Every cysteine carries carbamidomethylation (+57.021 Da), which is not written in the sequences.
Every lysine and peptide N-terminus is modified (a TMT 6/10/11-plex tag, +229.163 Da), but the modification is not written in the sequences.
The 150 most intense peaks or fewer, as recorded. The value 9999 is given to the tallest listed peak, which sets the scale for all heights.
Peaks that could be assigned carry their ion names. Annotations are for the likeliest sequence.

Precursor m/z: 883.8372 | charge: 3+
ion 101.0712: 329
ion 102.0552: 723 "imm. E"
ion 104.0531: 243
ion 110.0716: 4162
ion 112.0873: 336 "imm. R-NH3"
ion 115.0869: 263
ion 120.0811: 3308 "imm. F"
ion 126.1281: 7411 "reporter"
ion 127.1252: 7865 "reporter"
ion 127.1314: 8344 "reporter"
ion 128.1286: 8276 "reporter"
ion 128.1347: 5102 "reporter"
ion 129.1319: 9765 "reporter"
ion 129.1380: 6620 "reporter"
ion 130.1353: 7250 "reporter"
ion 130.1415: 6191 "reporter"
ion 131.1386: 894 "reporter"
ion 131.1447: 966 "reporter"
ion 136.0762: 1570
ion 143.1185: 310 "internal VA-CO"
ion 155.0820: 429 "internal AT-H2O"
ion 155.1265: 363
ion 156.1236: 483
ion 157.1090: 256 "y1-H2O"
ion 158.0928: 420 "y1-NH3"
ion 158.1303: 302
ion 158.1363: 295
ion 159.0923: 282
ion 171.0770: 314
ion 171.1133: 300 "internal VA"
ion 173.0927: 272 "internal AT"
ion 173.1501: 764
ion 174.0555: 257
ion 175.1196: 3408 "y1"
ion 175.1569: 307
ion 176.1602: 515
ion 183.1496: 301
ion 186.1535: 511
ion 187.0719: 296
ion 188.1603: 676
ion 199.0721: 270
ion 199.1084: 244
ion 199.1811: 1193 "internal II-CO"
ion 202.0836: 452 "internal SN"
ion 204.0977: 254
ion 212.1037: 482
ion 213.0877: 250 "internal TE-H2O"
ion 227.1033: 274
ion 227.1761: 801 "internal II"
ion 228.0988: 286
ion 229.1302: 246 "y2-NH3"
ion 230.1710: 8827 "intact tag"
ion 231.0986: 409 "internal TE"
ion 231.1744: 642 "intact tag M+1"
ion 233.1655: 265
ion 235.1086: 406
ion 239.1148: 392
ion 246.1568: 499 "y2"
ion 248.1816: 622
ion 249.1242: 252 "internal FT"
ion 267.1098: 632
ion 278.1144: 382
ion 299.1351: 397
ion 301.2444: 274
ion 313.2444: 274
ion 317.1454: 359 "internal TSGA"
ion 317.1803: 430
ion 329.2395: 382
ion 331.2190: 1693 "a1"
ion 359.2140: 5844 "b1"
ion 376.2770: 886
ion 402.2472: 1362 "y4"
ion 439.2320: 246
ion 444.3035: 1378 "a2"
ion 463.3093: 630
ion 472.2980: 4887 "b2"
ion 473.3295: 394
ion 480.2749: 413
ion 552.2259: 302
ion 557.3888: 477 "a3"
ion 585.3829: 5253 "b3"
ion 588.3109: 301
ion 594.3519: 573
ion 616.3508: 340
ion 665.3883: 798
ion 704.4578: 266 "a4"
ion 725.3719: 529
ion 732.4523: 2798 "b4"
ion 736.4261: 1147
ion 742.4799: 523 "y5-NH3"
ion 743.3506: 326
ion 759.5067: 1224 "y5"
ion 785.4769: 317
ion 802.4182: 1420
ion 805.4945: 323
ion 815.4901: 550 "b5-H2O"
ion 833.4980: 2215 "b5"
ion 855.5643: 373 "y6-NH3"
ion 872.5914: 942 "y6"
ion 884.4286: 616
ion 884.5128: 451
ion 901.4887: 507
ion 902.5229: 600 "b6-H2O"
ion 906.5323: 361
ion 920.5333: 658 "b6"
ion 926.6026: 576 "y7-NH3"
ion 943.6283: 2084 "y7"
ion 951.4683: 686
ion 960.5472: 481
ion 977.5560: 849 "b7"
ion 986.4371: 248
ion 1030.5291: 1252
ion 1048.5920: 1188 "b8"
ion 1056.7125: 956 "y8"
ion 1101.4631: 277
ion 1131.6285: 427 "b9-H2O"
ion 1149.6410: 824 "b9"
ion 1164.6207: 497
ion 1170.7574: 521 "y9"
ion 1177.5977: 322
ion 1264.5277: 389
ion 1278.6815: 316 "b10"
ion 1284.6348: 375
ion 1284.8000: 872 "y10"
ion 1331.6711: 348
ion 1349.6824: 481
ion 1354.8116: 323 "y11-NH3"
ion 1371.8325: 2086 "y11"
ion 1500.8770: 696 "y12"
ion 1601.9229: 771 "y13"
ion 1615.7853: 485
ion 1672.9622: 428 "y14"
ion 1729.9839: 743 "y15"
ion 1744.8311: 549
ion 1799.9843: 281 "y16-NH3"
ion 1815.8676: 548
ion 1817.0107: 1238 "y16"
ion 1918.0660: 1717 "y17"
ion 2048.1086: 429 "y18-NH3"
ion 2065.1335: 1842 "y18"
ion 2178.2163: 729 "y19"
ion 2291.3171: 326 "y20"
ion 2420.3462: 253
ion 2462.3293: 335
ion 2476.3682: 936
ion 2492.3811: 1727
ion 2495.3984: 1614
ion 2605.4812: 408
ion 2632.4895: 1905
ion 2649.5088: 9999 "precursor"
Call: EIIFTSGATESNNIAIKGVAR 99%
Molecular formula: C111[13C]8H199N29[15N]2O36
Matched intensity: 78%
Bond coverage: 19 of 20
From protein: Cysteine desulfurase (NFS1, Q9Y697)
Neutral mass: 2648.490 Da

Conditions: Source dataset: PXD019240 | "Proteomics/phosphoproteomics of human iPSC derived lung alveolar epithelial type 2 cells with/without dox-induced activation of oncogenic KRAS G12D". Sample from Homo sapiens. Experimental condition: strain: iPSC line with NKX2-1 GFP and SFTPC tdTomato reporters; material: iPSC-derived alveolar epithelial type 2 cells; genotype: doxycycline-inducible KRAS G12D in AAVS1; extract: whole proteome; tmt mix: doxycycline vs vehicle. Digestion of the proteins employed trypsin. These spectra were measured on Q Exactive HF-X. Multiply charged fragments may be listed at their singly charged m/z, since the data were charge-deconvoluted.